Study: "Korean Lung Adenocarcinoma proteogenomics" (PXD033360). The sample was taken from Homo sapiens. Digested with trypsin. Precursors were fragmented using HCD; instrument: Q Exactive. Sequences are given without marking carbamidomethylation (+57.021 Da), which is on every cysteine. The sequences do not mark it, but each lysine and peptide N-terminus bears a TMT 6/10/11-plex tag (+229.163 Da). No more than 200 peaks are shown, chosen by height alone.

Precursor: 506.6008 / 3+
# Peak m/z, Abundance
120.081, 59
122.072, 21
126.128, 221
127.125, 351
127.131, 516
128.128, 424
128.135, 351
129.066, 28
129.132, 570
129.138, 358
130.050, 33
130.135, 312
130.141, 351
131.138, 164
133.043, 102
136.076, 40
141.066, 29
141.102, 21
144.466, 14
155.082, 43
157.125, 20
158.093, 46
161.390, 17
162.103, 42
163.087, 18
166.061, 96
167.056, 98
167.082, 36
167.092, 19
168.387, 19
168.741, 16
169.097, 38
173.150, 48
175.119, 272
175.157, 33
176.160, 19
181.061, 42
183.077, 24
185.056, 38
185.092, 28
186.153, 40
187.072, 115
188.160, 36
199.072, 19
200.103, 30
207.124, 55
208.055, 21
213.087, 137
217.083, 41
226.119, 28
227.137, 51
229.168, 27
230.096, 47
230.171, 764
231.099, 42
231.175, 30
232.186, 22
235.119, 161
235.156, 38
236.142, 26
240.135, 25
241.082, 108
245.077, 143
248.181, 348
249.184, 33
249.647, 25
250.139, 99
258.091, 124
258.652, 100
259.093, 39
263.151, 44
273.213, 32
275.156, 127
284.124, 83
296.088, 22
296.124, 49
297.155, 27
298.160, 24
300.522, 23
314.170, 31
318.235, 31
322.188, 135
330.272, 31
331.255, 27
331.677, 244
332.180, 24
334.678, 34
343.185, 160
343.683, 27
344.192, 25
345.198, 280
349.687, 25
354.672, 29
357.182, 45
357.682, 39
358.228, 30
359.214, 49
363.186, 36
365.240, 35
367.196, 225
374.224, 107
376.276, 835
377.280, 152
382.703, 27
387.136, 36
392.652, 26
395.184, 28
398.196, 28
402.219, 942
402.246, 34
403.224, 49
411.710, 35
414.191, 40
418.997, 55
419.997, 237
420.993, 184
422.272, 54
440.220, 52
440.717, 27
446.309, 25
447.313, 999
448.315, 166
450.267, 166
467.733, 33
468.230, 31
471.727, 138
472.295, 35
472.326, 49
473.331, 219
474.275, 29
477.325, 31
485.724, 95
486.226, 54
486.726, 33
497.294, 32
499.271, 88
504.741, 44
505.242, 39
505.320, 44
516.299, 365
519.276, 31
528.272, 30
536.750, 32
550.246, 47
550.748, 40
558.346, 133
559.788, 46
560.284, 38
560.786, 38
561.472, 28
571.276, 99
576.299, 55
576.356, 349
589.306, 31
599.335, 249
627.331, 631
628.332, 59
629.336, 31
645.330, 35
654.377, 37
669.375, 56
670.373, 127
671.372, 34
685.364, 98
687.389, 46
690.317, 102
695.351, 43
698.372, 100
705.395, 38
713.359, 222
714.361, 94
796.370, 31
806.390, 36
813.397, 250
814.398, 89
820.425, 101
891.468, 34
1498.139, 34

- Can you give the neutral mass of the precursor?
  1516.781 Da, found by subtracting 1.00728 from the m/z and multiplying the difference by 3.

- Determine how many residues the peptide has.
  Peptide length = 10 residues.

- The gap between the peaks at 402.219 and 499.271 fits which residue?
  Observed 97.052, residue mass 97.053, matched to proline (P).

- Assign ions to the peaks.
  - 376.276: y1 +K
- 447.313: y2 +A
- 576.356: y3 +E
- 705.395: y4 +E
- 820.425: y5 +D
- 891.468: y6 +A
- 345.198: b1 +D
- 402.219: b2 +G
- 499.271: b3 +P
- 627.331: b4 +Q
- 698.372: b5 +A
- 813.397: b6 +D
- 558.346: y3-H2O
- 687.389: y4-H2O
- 796.370: b6-NH3
- 374.224: a2
- 599.335: a4
- 670.373: a5
- 297.155: int(PQA)
- 230.171: whole tag
- 126.128: reporter ion
- 127.125: reporter ion
- 127.131: reporter ion
- 128.128: reporter ion
- 128.135: reporter ion
- 129.132: reporter ion
- 129.138: reporter ion
- 130.135: reporter ion
- 130.141: reporter ion
- 131.138: reporter ion
- 231.175: whole tag isotope
- 377.280: y1 isotope
- 403.224: b2 isotope
- 448.315: y2 isotope
- 628.332: b4 isotope
- 629.336: b4 2nd isotope
- 671.372: a5 isotope
- 814.398: b6 isotope

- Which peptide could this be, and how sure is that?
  {"DGPQADEEAK": "99%"}

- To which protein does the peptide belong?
  AP-1 complex subunit gamma-like 2 (AP1G2, O75843), residues 591 to 600.